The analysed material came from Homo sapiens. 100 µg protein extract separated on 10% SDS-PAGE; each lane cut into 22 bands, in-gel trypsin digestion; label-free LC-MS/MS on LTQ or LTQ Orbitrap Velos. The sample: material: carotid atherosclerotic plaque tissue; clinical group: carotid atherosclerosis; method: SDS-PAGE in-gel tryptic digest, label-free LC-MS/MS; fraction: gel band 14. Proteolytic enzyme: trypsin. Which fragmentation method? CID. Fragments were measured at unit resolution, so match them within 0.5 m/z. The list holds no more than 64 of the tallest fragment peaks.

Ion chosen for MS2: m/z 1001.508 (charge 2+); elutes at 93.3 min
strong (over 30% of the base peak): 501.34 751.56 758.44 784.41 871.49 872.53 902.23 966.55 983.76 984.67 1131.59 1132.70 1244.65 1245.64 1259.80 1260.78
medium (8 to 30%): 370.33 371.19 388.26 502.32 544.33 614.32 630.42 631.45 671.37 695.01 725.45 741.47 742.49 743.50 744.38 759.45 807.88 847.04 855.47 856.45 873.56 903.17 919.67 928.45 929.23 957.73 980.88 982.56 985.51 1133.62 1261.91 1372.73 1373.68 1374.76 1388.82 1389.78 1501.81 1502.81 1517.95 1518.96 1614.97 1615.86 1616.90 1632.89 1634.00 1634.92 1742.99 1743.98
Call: AQK[Acetyl]DEEKMEIQEIQLK
Confidence: 90%
Other contenders: none found
Formula: C85H144N22O31S
Matched intensity: 57%
Bonds covered: 10 of 15
Order taken from the database: A1-Q2, K7-I10, L15-K16
Interpreted peaks:
370.33,b3 or y3-H2O
388.26,y3
501.34,y4
502.32,y4 isotope
614.32,b5
630.42,y5
631.45,y5 isotope
695.01,y11 2+
725.45,b6-H2O
741.47,y6-NH3
743.50,b6
744.38,b6 isotope
751.56,b12 2+
758.44,y6
759.45,y6 isotope
871.49,b7 or y7
902.23,y14 2+
1131.59,y9 or b9
1244.65,b10
1245.64,b10 isotope
1259.80,y10
1260.78,y10 isotope
1372.73,b11
1388.82,y11
1389.78,y11 isotope
1501.81,b12
1517.95,y12
1518.96,y12 isotope
1614.97,b13 or y13-H2O
1632.89,y13
1634.00,y13 isotope
1742.99,b14
1743.98,b14 isotope